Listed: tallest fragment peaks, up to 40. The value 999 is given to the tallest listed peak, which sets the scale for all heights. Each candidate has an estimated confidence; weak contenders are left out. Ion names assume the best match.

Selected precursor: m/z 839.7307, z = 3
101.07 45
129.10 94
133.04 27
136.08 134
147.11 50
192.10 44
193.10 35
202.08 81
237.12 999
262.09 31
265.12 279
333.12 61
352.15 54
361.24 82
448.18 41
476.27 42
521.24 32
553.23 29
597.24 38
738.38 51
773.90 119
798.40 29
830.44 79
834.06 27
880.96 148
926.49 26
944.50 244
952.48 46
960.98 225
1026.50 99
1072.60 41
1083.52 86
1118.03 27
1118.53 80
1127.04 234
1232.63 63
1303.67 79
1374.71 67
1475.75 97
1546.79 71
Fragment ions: y1-H2O 129.10, immonium C(cam) 133.04, immonium Y 136.08, y1 147.11, a2 237.12, int C[Carbamidomethyl]T 262.09, b2 265.12, y3 361.24, y4 476.27, y13++ 738.38, prec-NH3+++ 834.06, y8-H2O 926.49, y8 944.50, y9 1072.60, y20-H2O++ 1118.03, y20-NH3++ 1118.53, y20++ 1127.04, y10 1232.63, y11 1303.67, y12 1374.71, y13 1475.75
ID: TYGNMC[Carbamidomethyl]TLTTAAC[Carbamidomethyl]KPENKDTLK (probable, 90%)
Theoretical neutral mass: 2516.1709 Da
Precursor mass error: -0.3 ppm
Share of listed intensity explained: 67%
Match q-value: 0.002
Protein: Neurogenic locus notch homolog protein 1-like isoform X1 (LOC116305499, A0A6P8IW82)

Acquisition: Sample source (organism): Actinia fragacea. The sample: extract: SDT buffer protein extract, trypsin digest. Digested with trypsin. Acquisition details: instrument Q Exactive HF, fragmentation HCD.